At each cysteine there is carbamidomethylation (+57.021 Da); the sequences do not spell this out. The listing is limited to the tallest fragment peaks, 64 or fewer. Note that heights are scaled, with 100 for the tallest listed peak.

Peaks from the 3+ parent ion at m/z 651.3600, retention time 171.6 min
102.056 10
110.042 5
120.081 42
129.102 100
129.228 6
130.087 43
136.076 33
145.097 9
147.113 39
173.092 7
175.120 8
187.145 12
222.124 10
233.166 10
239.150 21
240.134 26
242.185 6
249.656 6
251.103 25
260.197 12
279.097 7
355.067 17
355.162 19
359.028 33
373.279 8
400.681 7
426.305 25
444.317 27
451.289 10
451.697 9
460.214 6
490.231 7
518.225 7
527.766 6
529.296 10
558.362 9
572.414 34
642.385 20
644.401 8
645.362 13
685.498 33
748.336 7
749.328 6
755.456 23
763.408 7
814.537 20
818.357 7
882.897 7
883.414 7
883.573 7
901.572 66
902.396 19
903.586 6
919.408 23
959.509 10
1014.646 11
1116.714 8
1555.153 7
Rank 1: QKDYETATLSEIKALLK as its M+1 isotope - good, 85%
Modified residues: none | Elemental formula: C87H147N21O29 | Matched intensity: 69% | Backbone bonds with an ion: 11 of 16 | Protein match: Alpha-actinin-1 (ACTN1, P12814) | Residues: 419-435 | Taxon: Homo sapiens | Neutral mass: 1951.058 Da (M+1 peak) | Stretches of unproven order: Q1-E5, T6-A7
Ion assignments: 102.056 -> immonium E, 129.102 -> y1-H2O, 130.087 -> y1-NH3, 136.076 -> immonium Y, 145.097 -> internal TA-CO, 147.113 -> y1, 173.092 -> internal TA, 187.145 -> y3(2+), 239.150 -> b2-H2O, 240.134 -> b2-NH3, 242.185 -> y2-H2O, 251.103 -> internal DY-CO, 260.197 -> y2, 279.097 -> internal DY, 355.162 -> b3-NH3, 373.279 -> y3, 426.305 -> y4-H2O, 444.317 -> y4, 451.289 -> y8(2+), 460.214 -> b8-H2O(2+), 518.225 -> b4-NH3, 558.362 -> y10(2+), 572.414 -> y5, 644.401 -> y12(2+), 645.362 -> prec-NH3(3+), 685.498 -> y6, 814.537 -> y7, 818.357 -> b7-H2O, 883.573 -> y8-H2O, 901.572 -> y8, 919.408 -> b8-H2O, 1014.646 -> y9

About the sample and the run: Origin (species): Homo sapiens. Conditions of this sample: material: peripheral blood mononuclear cells; treatment: inflammatory stimulation plus dexamethasone; extract: cytoplasmic proteins. The protein sample was treated with trypsin for digestion. The data were collected using HCD fragmentation.